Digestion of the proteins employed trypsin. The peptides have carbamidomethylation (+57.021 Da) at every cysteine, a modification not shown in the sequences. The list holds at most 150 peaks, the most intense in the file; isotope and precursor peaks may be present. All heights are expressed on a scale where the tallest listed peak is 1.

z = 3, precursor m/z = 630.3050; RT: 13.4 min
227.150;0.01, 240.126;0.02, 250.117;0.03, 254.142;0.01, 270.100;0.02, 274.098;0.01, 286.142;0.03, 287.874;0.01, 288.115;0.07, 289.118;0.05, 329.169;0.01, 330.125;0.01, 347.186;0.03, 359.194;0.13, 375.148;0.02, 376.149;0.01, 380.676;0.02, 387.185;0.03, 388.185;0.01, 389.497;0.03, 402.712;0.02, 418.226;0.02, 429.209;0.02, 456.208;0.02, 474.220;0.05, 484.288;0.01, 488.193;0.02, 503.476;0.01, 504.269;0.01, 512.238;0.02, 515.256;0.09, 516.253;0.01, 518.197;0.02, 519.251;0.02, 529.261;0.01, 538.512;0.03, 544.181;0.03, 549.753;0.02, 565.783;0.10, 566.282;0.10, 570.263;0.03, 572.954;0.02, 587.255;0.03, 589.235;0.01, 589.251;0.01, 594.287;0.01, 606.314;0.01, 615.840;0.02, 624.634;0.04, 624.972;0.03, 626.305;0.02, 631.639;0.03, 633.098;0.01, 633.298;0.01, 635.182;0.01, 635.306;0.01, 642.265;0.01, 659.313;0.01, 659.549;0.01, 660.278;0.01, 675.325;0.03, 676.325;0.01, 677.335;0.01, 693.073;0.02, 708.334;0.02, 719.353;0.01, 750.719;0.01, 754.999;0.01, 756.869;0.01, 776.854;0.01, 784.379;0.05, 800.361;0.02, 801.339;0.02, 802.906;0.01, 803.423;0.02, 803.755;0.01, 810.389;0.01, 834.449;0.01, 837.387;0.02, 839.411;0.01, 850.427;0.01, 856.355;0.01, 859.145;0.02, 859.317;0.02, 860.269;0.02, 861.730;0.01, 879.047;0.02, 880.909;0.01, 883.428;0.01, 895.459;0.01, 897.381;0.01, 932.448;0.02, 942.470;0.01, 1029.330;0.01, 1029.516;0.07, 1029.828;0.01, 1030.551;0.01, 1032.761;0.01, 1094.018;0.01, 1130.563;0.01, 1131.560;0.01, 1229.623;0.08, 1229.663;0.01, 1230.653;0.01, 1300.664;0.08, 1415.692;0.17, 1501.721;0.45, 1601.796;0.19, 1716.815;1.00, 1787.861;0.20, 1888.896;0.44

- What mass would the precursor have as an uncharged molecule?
  1887.893 Da, i.e. (m/z − 1.00728) × 3.

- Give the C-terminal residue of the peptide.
  K (lysine).

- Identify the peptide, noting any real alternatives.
  TADVSDAVTPEKEQAAQ(+0.98)K (very likely)

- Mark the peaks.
  347.186 y3, 418.226 y4, 675.325 y6, 803.423 y7, 932.448 y8, 1029.516 y9, 515.256 y9(2+), 1130.563 y10, 565.783 y10(2+), 1229.623 y11, 1300.664 y12, 1415.692 y13, 1601.796 y15, 1716.815 y16, 1787.861 y17, 288.115 b3, 387.185 b4, 474.220 b5, 589.251 b6, 660.278 b7, 529.261 y5-17, 329.169 y6-18(2+), 606.314 y11-18(2+), 456.208 b5-18, 642.265 b7-18, 624.634 precursor-17(3+), 1888.896 precursor, 388.185 b4 isotope, 566.282 y10(2+) isotope, 624.972 precursor-17(3+) isotope, 676.325 y6 isotope

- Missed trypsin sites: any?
  1 found, after K12.

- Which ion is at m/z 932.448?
  That's y8 at m/z 932.448, in other words the last 8 residues (EKEQAAQK), charge 1+.

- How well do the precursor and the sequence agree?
  A theoretical m/z of 630.3093 puts the error at -6.9 ppm.